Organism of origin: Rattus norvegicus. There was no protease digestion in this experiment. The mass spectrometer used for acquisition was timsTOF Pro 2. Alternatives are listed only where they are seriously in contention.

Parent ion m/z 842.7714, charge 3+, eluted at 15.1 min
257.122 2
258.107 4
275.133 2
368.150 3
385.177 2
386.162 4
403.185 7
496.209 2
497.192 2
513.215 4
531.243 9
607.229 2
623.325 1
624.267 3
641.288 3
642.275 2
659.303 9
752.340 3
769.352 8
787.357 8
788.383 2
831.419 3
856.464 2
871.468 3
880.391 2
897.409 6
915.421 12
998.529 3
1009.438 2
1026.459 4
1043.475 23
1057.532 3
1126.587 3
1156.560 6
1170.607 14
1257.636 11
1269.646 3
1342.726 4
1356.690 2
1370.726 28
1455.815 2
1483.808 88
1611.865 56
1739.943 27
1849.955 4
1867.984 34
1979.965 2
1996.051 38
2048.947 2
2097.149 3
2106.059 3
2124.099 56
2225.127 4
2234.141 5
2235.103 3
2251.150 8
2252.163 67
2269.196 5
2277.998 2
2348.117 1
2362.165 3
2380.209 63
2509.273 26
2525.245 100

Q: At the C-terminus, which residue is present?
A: Glutamine [Q].

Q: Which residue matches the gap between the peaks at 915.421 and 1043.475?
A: gap=128.054; residue=glutamine (Q); residue mass=128.059

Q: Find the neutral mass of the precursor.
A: Computed: 2525.292 Da. Method: (m/z − 1.00728) × 3.

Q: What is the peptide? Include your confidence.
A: AARAELSRSDLSLIQQQQQQQQ, probability 99%

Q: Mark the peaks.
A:
257.122: y2-H2O+
258.107: y2-NH3+
275.133: y2+
385.177: y3-H2O+
386.162: y3-NH3+
403.185: y3+
531.243: y4+
642.275: y5-NH3+
659.303: y5+
787.357: y6+
915.421: y7+
998.529: b18++
1026.459: y8-NH3+
1043.475: y8+
1057.532: b10+
1126.587: b20++
1156.560: y9+
1170.607: b11+
1257.636: b12+
1269.646: y10+
1342.726: a13+
1356.690: y11+
1370.726: b13+
1455.815: a14+
1483.808: b14+
1611.865: b15+
1739.943: b16+
1849.955: b17-H2O+
1867.984: b17+
1996.051: b18+
2106.059: b19-H2O+
2124.099: b19+
2234.141: b20-H2O+
2235.103: b20-NH3+
2252.163: b20+
2362.165: b21-H2O+
2380.209: b21+

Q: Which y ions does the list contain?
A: y2, y3, y4, y5, y6, y7, y8, y9, y10 and y11.

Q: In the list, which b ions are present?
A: b10, b11, b12, b13, b14, b15, b16, b17, b18, b19, b20 and b21.